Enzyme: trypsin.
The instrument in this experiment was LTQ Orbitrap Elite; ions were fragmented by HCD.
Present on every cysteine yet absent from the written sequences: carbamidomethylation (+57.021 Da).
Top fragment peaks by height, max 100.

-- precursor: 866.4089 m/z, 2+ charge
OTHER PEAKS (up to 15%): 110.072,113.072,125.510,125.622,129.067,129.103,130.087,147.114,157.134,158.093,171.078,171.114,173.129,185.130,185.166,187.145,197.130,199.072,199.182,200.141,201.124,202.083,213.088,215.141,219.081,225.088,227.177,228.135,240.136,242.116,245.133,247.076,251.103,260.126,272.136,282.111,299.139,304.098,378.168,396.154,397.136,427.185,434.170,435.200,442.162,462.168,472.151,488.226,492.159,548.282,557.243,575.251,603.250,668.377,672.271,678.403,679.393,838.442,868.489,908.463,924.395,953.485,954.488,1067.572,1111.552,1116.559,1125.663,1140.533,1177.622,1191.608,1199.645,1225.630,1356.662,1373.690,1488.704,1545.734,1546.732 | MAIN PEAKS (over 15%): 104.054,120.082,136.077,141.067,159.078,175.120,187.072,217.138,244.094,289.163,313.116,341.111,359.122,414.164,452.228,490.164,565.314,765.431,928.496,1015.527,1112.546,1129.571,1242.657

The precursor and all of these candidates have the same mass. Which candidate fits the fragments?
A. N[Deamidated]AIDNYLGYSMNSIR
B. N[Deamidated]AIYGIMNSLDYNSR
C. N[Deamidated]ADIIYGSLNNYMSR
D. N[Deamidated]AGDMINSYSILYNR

D. Matches (b and y ions) = 3 for A, 3 for B, 3 for C and 17 for D.

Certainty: 0.99
Ion assignments: 104.05 immonium M, 129.07 int(AG), 136.08 immonium Y, 158.09 y1-NH3, 159.08 a2, 173.13 int(SI-CO), 175.12 y1, 187.07 b2, 199.18 int(IL-CO), 200.14 int(IN-CO), 201.12 int(SI), 202.08 int(NS), 217.14 int(MI-CO), 219.08 int(DM-CO), 227.18 int(IL), 228.14 int(IN), 244.09 b3, 245.13 int(MI), 247.08 int(DM), 251.10 int(SY), 272.14 y2-NH3, 289.16 y2, 304.10 int(GDM), 341.11 b4-H2O, 359.12 b4, 435.20 y3-NH3, 452.23 y3, 462.17 a5, 472.15 b5-H2O, 490.16 b5, 548.28 y4-NH3, 565.31 y4, 575.25 a6, 603.25 b6, 678.40 y5, 765.43 y6, 928.50 y7, 1015.53 y8, 1111.55 y9-H2O, 1112.55 y9-NH3, 1129.57 y9, 1225.63 y10-NH3, 1242.66 y10, 1356.66 y11-NH3, 1373.69 y11, 1545.73 y13, 1546.73 y13 isotope